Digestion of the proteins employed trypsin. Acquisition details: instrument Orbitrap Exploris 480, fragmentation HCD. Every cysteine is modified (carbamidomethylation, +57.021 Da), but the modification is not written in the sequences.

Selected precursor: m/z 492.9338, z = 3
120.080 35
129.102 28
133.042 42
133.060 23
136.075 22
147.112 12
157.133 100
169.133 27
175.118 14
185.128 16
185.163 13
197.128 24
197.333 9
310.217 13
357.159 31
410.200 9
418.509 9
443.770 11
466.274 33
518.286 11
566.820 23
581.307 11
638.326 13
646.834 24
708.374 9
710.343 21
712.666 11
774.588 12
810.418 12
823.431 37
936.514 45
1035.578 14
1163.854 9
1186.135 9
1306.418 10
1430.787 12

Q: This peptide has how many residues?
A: Number of residues: 12.

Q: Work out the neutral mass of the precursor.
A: 1475.780 Da, where the mass equals 3 times (m/z − 1.00728).

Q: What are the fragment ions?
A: 147.112 [y1]; 466.274 [y3]; 581.307 [y4]; 710.343 [y5]; 823.431 [y6]; 936.514 [y7]; 1035.578 [y8]; 566.820 [y9²⁺]; 646.834 [y10²⁺]; 185.128 [b2]; 129.102 [y1-H2O]; 638.326 [y10-NH3²⁺]; 157.133 [a2]; 169.133 [internal PV-CO]; 197.128 [internal PV]; 357.159 [internal CPV]; 133.042 [immonium C(cam)]; 136.075 [immonium Y]

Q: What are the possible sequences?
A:
#1 AICPVLLEDYRK (prob. 0.99)

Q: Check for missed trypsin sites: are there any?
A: 1; cleavage was missed after R11.

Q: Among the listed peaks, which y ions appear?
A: y1, y3, y4, y5, y6, y7, y8, y9 and y10.

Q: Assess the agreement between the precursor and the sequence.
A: Calculation gives m/z 492.9342, hence an error of -0.7 ppm.